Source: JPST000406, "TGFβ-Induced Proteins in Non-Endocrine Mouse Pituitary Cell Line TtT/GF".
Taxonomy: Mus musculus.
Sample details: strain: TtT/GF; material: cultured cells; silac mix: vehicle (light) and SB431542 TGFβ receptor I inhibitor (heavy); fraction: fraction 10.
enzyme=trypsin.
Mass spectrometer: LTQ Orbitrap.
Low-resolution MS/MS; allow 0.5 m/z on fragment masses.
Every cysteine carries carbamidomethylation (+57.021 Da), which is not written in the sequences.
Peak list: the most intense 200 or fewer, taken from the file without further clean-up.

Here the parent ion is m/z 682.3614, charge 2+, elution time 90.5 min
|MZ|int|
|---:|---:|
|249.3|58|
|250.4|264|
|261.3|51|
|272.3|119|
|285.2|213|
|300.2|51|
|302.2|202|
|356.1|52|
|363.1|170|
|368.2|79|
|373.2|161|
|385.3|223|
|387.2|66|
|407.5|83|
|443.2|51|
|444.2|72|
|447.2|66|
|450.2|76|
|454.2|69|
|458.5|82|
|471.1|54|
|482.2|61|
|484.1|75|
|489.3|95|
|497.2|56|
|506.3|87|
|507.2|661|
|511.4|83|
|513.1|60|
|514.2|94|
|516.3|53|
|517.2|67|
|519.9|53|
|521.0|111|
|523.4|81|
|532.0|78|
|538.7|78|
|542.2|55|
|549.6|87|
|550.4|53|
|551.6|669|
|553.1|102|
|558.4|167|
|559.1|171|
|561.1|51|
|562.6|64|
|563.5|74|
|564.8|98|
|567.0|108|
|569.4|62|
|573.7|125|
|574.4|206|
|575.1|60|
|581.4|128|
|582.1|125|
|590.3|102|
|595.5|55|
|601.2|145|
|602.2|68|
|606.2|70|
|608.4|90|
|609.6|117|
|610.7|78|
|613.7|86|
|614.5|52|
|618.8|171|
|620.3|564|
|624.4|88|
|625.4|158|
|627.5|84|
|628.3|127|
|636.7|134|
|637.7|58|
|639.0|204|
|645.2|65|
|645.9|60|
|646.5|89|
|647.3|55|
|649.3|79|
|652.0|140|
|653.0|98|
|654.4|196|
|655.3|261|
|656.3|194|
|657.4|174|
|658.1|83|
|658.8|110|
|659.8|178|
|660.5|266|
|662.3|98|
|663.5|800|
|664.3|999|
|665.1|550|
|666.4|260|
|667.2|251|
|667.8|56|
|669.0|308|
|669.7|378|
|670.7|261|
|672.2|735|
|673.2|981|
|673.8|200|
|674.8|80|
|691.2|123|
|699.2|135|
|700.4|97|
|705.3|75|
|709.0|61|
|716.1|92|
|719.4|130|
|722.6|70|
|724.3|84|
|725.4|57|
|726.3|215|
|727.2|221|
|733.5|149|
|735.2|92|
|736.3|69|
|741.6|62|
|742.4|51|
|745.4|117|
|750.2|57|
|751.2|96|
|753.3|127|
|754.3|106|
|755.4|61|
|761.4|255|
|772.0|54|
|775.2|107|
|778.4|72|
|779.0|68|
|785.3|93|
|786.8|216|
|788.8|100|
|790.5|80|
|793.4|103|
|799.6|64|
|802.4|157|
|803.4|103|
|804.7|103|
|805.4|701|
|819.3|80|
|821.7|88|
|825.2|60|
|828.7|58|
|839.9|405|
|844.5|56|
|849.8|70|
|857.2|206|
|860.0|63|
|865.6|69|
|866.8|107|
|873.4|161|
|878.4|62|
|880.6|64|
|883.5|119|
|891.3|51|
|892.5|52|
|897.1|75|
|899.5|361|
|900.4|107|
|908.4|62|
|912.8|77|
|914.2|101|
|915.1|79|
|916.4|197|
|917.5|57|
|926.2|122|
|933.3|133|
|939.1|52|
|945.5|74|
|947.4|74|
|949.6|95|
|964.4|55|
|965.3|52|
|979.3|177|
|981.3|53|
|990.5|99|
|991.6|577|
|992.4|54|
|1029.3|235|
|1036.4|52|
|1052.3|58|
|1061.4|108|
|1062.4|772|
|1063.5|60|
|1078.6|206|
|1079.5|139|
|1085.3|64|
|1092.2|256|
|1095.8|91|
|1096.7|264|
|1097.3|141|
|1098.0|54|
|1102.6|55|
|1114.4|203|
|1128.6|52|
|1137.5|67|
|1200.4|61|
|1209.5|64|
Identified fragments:
y_3: 363.1
y_4: 450.2
y_5: 507.2
y_6: 620.3
y_7: 691.2
y_8: 805.4
y_9: 991.6
y_10: 1062.4
b_3: 373.2
b_4: 559.1
b_7: 857.2
b_8: 914.2
b_10: 1114.4
b_6-17: 727.2
a_5: 645.2
y_10 M+1: 1063.5
Putative peptide: WDAWNALGSLPK[Label:13C(6)] (99%)
Precursor error: +4.0 ppm; Matched intensity: 17%; Bonds covered: 9 of 11; Protein match: Enoyl-CoA delta isomerase 2 (Eci2, Q9WUR2); Location: 91-102